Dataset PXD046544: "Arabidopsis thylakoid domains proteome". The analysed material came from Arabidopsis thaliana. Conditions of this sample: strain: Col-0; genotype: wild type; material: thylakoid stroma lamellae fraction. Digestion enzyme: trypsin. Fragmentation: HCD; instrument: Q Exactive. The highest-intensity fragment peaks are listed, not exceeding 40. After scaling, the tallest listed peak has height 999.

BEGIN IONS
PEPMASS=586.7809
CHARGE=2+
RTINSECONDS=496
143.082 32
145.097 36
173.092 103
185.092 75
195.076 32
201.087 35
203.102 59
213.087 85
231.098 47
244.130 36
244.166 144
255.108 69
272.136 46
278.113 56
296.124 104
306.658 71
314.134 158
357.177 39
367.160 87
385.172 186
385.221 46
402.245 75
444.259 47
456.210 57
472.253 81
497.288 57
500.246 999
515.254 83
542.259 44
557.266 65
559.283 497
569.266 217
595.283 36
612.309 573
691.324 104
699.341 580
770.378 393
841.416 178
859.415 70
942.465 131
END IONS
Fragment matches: y6 = 699.341 | y5 = 612.309 | y7 = 770.378 | b4-H2O = 385.172 | y8 = 841.416 | b3-H2O = 314.134 | y9 = 942.465 | int. TA = 173.092 | b2-H2O = 213.087 | y4 = 515.254 | int. SP = 185.092 | y5(2+) = 306.658 | a2 = 203.102 | b5-H2O = 456.210 | b2 = 231.098 | int. TAA = 244.130 | int. TA-CO = 145.097 | y5-NH3 = 595.283 | int. AA = 143.082
Best candidate: ETTAASPPRQD
Reliability: 99%
Close rivals: none close
Calculated mass: 1171.5469 Da; Matched intensity: 50%; Cleavages seen: 6 of 10; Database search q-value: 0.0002; Observed mass: 1171.547 Da